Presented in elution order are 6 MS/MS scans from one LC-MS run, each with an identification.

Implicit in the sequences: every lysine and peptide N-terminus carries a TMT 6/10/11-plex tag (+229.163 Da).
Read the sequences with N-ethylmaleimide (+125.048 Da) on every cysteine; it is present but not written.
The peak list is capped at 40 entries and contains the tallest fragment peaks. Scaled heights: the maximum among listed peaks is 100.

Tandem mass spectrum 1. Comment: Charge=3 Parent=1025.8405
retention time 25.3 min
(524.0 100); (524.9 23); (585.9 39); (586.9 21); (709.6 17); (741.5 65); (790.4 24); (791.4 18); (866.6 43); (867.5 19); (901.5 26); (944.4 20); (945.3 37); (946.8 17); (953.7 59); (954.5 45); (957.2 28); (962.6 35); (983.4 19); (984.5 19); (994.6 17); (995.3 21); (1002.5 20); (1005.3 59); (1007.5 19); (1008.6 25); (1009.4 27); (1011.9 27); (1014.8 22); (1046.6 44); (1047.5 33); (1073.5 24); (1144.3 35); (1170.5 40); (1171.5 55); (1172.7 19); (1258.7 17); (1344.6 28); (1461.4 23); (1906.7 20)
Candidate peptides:
1. TKNEDPGSNSQDSSPPGEWCK, 90%
Calculated monoisotopic mass: 3074.4860 Da
Bonds covered: 5 of 20
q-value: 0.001
Measured neutral mass: 3074.500 Da
Order taken from the database: T1-D5, P6-D12, P16-E18, W19-K21
What each peak is:
(524.0 100) [b5++]; (524.9 23) [?]; (585.9 39) [y7++]; (586.9 21) [?]; (709.6 17) [?]; (741.5 65) [?]; (790.4 24) [y3]; (791.4 18) [?]; (866.6 43) [b12++]; (867.5 19) [?]; (901.5 26) [?]; (944.4 20) [b14-H2O++]; (945.3 37) [?]; (946.8 17) [?]; (953.7 59) [b14++]; (954.5 45) [?]; (957.2 28) [?]; (962.6 35) [?]; (983.4 19) [?]; (984.5 19) [?]; (994.6 17) [?]; (995.3 21) [?]; (1002.5 20) [?]; (1005.3 59) [?]; (1007.5 19) [?]; (1008.6 25) [?]; (1009.4 27) [?]; (1011.9 27) [?]; (1014.8 22) [?]; (1046.6 44) [b5]; (1047.5 33) [b5 isotope]; (1073.5 24) [y6]; (1144.3 35) [?]; (1170.5 40) [y7]; (1171.5 55) [?]; (1172.7 19) [?]; (1258.7 17) [?]; (1344.6 28) [y9]; (1461.4 23) [?]; (1906.7 20) [?]

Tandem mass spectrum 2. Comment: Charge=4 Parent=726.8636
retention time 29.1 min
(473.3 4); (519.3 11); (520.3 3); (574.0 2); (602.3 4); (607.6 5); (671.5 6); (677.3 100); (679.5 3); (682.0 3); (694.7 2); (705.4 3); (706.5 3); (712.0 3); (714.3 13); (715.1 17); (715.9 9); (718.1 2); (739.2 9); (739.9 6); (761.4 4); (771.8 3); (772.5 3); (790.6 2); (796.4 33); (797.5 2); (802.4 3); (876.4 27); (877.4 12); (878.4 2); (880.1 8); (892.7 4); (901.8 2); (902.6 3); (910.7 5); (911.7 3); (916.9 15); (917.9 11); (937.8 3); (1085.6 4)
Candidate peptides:
1. SSDLEDNRSEDSVRPWTCPK, 90%
Calculated monoisotopic mass: 2903.4125 Da
Bonds covered: 9 of 19
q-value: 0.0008
Measured neutral mass: 2903.425 Da
Order taken from the database: S1-D3, L4-E5, N7-R8, S9-E10, S12-R14, P15-W16, T17-C18, P19-K20
What each peak is:
(473.3 4) [y2]; (519.3 11) [b3]; (520.3 3) [b3 isotope]; (574.0 2) [?]; (602.3 4) [?]; (607.6 5) [?]; (671.5 6) [?]; (677.3 100) [y14+++]; (679.5 3) [?]; (682.0 3) [b10++]; (694.7 2) [?]; (705.4 3) [?]; (706.5 3) [?]; (712.0 3) [?]; (714.3 13) [y9++]; (715.1 17) [?]; (715.9 9) [?]; (718.1 2) [?]; (739.2 9) [b11++]; (739.9 6) [?]; (761.4 4) [b5]; (771.8 3) [?]; (772.5 3) [?]; (790.6 2) [?]; (796.4 33) [y17+++]; (797.5 2) [?]; (802.4 3) [y4]; (876.4 27) [b6]; (877.4 12) [b6 isotope]; (878.4 2) [?]; (880.1 8) [y12++]; (892.7 4) [?]; (901.8 2) [?]; (902.6 3) [?]; (910.7 5) [b14++]; (911.7 3) [?]; (916.9 15) [?]; (917.9 11) [?]; (937.8 3) [?]; (1085.6 4) [y6]

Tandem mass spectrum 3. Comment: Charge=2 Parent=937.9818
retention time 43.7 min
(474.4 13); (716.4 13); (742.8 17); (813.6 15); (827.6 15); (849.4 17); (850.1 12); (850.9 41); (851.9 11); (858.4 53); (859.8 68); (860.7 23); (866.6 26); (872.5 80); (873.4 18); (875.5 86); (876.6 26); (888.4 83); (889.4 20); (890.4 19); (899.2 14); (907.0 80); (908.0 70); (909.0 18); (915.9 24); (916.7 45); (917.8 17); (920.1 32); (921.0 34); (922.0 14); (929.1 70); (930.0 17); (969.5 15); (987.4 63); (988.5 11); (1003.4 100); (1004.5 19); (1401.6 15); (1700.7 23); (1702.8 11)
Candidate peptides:
1. TCTLDDLREGIER, 90%
Calculated monoisotopic mass: 1873.9407 Da
Bonds covered: 4 of 12
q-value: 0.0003
Measured neutral mass: 1873.949 Da
Order taken from the database: T1-D5, L7-E9, G10-E12
What each peak is:
(474.4 13) [y4]; (716.4 13) [?]; (742.8 17) [?]; (813.6 15) [?]; (827.6 15) [?]; (849.4 17) [?]; (850.1 12) [?]; (850.9 41) [b12++]; (851.9 11) [?]; (858.4 53) [?]; (859.8 68) [?]; (860.7 23) [?]; (866.6 26) [?]; (872.5 80) [y7]; (873.4 18) [y7 isotope]; (875.5 86) [?]; (876.6 26) [?]; (888.4 83) [b5]; (889.4 20) [b5 isotope]; (890.4 19) [?]; (899.2 14) [?]; (907.0 80) [?]; (908.0 70) [?]; (909.0 18) [?]; (915.9 24) [?]; (916.7 45) [?]; (917.8 17) [?]; (920.1 32) [?]; (921.0 34) [?]; (922.0 14) [?]; (929.1 70) [precursor-H2O++]; (930.0 17) [?]; (969.5 15) [y8-H2O]; (987.4 63) [y8]; (988.5 11) [y8 isotope]; (1003.4 100) [b6]; (1004.5 19) [b6 isotope]; (1401.6 15) [b9]; (1700.7 23) [b12]; (1702.8 11) [?]

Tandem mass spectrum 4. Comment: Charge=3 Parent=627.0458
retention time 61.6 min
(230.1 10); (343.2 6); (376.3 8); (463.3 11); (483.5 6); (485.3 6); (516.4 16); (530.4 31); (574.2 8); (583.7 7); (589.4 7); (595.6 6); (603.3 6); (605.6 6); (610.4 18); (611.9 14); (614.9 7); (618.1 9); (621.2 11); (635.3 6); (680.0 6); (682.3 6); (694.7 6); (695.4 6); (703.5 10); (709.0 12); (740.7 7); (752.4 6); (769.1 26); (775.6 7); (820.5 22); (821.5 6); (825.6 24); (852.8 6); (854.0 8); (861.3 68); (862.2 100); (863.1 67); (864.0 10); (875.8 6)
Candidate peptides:
1. LMCKPIFSK, 99%
Calculated monoisotopic mass: 1878.1080 Da
Bonds covered: 7 of 8
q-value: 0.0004
Measured neutral mass: 1878.116 Da
Order taken from the database: P5-I6
What each peak is:
(230.1 10) [?]; (343.2 6) [b1]; (376.3 8) [y1]; (463.3 11) [y2]; (483.5 6) [?]; (485.3 6) [?]; (516.4 16) [?]; (530.4 31) [b4++]; (574.2 8) [?]; (583.7 7) [?]; (589.4 7) [y6++]; (595.6 6) [?]; (603.3 6) [?]; (605.6 6) [?]; (610.4 18) [y3]; (611.9 14) [?]; (614.9 7) [?]; (618.1 9) [?]; (621.2 11) [precursor-H2O+++]; (635.3 6) [b6++]; (680.0 6) [?]; (682.3 6) [?]; (694.7 6) [?]; (695.4 6) [?]; (703.5 10) [y7++]; (709.0 12) [b7++]; (740.7 7) [?]; (752.4 6) [b8++]; (769.1 26) [y8++]; (775.6 7) [?]; (820.5 22) [y5]; (821.5 6) [y5 isotope]; (825.6 24) [?]; (852.8 6) [?]; (854.0 8) [?]; (861.3 68) [?]; (862.2 100) [?]; (863.1 67) [?]; (864.0 10) [?]; (875.8 6) [?]

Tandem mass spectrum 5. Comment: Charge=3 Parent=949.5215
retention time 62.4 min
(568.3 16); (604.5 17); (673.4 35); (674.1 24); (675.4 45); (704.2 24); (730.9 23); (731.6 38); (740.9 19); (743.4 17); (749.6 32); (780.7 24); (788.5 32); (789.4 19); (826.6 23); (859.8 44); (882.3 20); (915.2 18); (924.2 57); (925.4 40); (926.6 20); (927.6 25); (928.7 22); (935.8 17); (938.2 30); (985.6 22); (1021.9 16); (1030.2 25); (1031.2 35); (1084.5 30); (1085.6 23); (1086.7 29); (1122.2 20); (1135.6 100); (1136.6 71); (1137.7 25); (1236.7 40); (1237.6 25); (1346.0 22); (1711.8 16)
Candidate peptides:
1. NASAGLNQVNNQGLTPLHLACK, 99%
Calculated monoisotopic mass: 2845.5274 Da
Bonds covered: 10 of 21
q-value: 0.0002
Measured neutral mass: 2845.543 Da
Order taken from the database: N1-L6, N7-Q8, N10-Q12, P16-H18, C21-K22
What each peak is:
(568.3 16) [y7++]; (604.5 17) [y2]; (673.4 35) [?]; (674.1 24) [?]; (675.4 45) [y3]; (704.2 24) [y10++]; (730.9 23) [?]; (731.6 38) [?]; (740.9 19) [?]; (743.4 17) [b6]; (749.6 32) [b13++]; (780.7 24) [?]; (788.5 32) [y4]; (789.4 19) [y4 isotope]; (826.6 23) [?]; (859.8 44) [?]; (882.3 20) [y13++]; (915.2 18) [?]; (924.2 57) [?]; (925.4 40) [?]; (926.6 20) [?]; (927.6 25) [?]; (928.7 22) [?]; (935.8 17) [?]; (938.2 30) [?]; (985.6 22) [b8]; (1021.9 16) [?]; (1030.2 25) [b18++]; (1031.2 35) [?]; (1084.5 30) [b9]; (1085.6 23) [b9 isotope]; (1086.7 29) [b19++]; (1122.2 20) [b20++]; (1135.6 100) [y7]; (1136.6 71) [y7 isotope]; (1137.7 25) [?]; (1236.7 40) [y8]; (1237.6 25) [y8 isotope]; (1346.0 22) [?]; (1711.8 16) [b15]

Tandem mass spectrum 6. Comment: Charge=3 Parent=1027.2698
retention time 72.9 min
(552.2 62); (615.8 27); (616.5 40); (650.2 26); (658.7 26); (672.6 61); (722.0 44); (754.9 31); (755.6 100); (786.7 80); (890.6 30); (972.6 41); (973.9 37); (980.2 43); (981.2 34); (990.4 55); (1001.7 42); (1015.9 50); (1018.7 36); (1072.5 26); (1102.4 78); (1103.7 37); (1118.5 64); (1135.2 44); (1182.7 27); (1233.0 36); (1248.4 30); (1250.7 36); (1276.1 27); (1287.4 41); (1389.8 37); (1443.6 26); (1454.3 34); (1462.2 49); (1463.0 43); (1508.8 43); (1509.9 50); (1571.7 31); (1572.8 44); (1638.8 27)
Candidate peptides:
1. KMGLVDQLVEPLGPGIKSPEER, 90%
Calculated monoisotopic mass: 3078.7720 Da
Bonds covered: 6 of 21
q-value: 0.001
Measured neutral mass: 3078.788 Da
Order taken from the database: K1-Q7, P11-L12, G13-S18, P19-R22
What each peak is:
(552.2 62) [?]; (615.8 27) [b7++]; (616.5 40) [?]; (650.2 26) [y10++]; (658.7 26) [?]; (672.6 61) [b8++]; (722.0 44) [b9++]; (754.9 31) [y12++]; (755.6 100) [?]; (786.7 80) [b10++]; (890.6 30) [?]; (972.6 41) [?]; (973.9 37) [?]; (980.2 43) [?]; (981.2 34) [?]; (990.4 55) [?]; (1001.7 42) [?]; (1015.9 50) [?]; (1018.7 36) [?]; (1072.5 26) [?]; (1102.4 78) [?]; (1103.7 37) [?]; (1118.5 64) [?]; (1135.2 44) [?]; (1182.7 27) [?]; (1233.0 36) [?]; (1248.4 30) [?]; (1250.7 36) [?]; (1276.1 27) [b18++]; (1287.4 41) [?]; (1389.8 37) [?]; (1443.6 26) [?]; (1454.3 34) [?]; (1462.2 49) [?]; (1463.0 43) [?]; (1508.8 43) [y12]; (1509.9 50) [y12 isotope]; (1571.7 31) [b10]; (1572.8 44) [?]; (1638.8 27) [?]

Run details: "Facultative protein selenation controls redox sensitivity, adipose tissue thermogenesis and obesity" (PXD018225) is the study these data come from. Organism(s): Mus musculus. Digestion was done with trypsin. Instrument: LTQ Orbitrap Velos, CID. Fragments were measured at unit resolution, so match them within 0.5 m/z.